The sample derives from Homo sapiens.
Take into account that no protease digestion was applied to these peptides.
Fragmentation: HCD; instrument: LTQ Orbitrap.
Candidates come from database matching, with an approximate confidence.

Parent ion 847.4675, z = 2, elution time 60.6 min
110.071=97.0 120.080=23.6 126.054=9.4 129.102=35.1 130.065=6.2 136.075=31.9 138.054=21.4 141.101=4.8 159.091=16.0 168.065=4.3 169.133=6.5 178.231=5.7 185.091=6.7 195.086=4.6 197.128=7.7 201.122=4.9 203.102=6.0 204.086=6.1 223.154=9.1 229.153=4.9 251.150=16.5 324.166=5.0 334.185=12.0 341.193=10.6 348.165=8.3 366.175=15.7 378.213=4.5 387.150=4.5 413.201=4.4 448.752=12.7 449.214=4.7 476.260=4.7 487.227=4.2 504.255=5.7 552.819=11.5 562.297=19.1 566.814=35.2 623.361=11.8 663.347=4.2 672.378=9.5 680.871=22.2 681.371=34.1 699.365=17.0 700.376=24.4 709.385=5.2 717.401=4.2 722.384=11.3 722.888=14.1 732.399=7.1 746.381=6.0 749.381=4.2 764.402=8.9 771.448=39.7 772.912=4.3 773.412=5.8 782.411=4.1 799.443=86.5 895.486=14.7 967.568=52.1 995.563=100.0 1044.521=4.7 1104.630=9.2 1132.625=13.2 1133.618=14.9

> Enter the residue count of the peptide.
15 residues in total.

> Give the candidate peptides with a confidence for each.
SPRYPVVPVHLDTTI, probability 0.99

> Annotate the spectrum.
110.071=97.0[imm(H)] 120.080=23.6[?] 126.054=9.4[?] 129.102=35.1[?] 130.065=6.2[?] 136.075=31.9[imm(Y)] 138.054=21.4[?] 141.101=4.8[?] 159.091=16.0[?] 168.065=4.3[?] 169.133=6.5[int(PV-CO)] 178.231=5.7[?] 185.091=6.7[b2] 195.086=4.6[?] 197.128=7.7[int(PV)] 201.122=4.9[?] 203.102=6.0[int(TT)] 204.086=6.1[?] 223.154=9.1[int(HL-CO)] 229.153=4.9[?] 251.150=16.5[int(HL)] 324.166=5.0[b3-NH3] 334.185=12.0[int(PVH)] 341.193=10.6[b3] 348.165=8.3[?] 366.175=15.7[int(HLD)] 378.213=4.5[?] 387.150=4.5[?] 413.201=4.4[?] 448.752=12.7[b8²⁺] 449.214=4.7[?] 476.260=4.7[a4] 487.227=4.2[b4-NH3] 504.255=5.7[b4] 552.819=11.5[?] 562.297=19.1[int(PVHLD)] 566.814=35.2[b10²⁺] 623.361=11.8[b11²⁺] 663.347=4.2[int(PVHLDT)] 672.378=9.5[a6] 680.871=22.2[b12²⁺] 681.371=34.1[b12²⁺ isotope] 699.365=17.0[y6] 700.376=24.4[b6] 709.385=5.2[?] 717.401=4.2[?] 722.384=11.3[b13-H2O²⁺] 722.888=14.1[b13-H2O²⁺ isotope] 732.399=7.1[?] 746.381=6.0[?] 749.381=4.2[?] 764.402=8.9[?] 771.448=39.7[a7] 772.912=4.3[b14-H2O²⁺] 773.412=5.8[b14-NH3²⁺] 782.411=4.1[b7-NH3] 799.443=86.5[b7] 895.486=14.7[y8] 967.568=52.1[a9] 995.563=100.0[b9] 1044.521=4.7[?] 1104.630=9.2[a10] 1132.625=13.2[b10] 1133.618=14.9[b10 isotope]

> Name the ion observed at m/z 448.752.
m/z 448.752 is identified as b8²⁺, representing the first 8 residues (SPRYPVVP), charge 2+.

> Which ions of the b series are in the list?
b2, b3, b4, b6, b7, b8, b9, b10, b11 and b12.